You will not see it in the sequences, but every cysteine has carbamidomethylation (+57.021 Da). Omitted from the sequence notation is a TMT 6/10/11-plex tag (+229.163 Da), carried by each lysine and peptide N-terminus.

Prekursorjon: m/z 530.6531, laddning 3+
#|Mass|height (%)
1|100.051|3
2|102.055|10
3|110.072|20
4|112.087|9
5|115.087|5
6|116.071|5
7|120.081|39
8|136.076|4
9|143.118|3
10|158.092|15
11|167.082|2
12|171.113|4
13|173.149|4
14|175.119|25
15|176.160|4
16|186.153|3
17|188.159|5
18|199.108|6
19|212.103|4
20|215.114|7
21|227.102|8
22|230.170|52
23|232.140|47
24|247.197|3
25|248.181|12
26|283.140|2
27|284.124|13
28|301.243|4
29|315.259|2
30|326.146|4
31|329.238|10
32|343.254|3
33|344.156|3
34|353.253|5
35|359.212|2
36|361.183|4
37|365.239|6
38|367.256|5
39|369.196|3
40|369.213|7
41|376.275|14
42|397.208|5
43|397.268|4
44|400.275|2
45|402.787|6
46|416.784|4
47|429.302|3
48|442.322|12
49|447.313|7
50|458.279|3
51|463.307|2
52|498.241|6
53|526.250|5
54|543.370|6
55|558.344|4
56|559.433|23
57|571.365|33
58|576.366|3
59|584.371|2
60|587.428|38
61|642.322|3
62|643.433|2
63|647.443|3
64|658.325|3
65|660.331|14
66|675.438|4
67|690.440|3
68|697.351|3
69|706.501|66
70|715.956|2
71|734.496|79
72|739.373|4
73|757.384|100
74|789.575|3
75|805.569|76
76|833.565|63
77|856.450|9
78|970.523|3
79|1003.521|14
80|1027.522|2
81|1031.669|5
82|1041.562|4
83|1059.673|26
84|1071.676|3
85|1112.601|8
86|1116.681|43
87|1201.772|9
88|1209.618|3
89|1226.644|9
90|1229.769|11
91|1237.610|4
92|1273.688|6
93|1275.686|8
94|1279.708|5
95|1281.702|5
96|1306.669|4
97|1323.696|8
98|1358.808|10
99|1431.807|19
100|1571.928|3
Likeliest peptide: KFVPEGIEGR
Confidence: 0.99
Precursor error: +2.0 ppm
Source protein: Inosine-5'-monophosphate dehydrogenase (guaB, P65169)
Location: 413-422
Order not shown by the fragments: E5-G6
Fragment ions: imm(E) = 102.055; imm(R-17) = 112.087; imm(F) = 120.081; internal GI-28 = 143.118; y_1-17 = 158.092; internal GI = 171.113; y_1 = 175.119; internal PE-28 = 199.108; y_2-17 = 215.114; internal PE = 227.102; intact tag = 230.170; y_2 = 232.140; internal PEG = 284.124; y_3-17 = 344.156; y_3 = 361.183; internal PEGI = 397.208; internal PEGIE = 526.250; a_1 = 559.433; b_1 = 587.428; y_6-18 = 642.322; y_6 = 660.331; a_2 = 706.501; b_2 = 734.496; y_7-18 = 739.373; y_7 = 757.384; a_3 = 805.569; b_3 = 833.565; y_8 = 856.450; y_9 = 1003.521; b_6 = 1116.681; a_7 = 1201.772; b_7 = 1229.769; b_8 = 1358.808

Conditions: Sample: Staphylococcus aureus. The sample: tmt mix: ticagrelor doses and temperatures (2D thermal proteome profiling). Peptides were generated by digestion with trypsin. Run on Q Exactive.